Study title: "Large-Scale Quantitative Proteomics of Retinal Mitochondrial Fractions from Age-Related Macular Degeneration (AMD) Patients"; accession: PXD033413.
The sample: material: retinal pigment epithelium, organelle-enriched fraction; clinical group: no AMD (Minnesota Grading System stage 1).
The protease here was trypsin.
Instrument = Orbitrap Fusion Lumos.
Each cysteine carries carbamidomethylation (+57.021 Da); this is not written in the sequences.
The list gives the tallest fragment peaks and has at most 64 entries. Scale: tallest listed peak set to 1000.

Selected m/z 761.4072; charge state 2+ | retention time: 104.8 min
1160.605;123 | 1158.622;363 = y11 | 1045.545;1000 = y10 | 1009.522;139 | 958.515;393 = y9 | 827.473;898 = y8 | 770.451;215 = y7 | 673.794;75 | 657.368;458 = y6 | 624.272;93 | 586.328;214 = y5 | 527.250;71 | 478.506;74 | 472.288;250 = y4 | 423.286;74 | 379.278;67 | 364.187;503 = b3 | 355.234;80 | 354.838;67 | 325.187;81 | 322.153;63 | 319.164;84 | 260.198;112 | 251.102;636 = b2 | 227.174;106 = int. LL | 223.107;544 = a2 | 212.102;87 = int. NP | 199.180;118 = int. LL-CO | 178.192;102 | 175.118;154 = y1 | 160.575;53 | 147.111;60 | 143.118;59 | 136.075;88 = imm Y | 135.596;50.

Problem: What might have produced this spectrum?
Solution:
  SYLLSMGIANPVTR [confident, 99%]

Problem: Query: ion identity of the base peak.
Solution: Ion y10 is the peak at m/z 1045.545: the last 10 residues (SMGIANPVTR), charge 1+.

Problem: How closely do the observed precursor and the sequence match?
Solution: -1.5 ppm, based on a calculated m/z of 761.4083.

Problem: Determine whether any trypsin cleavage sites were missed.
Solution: There are none.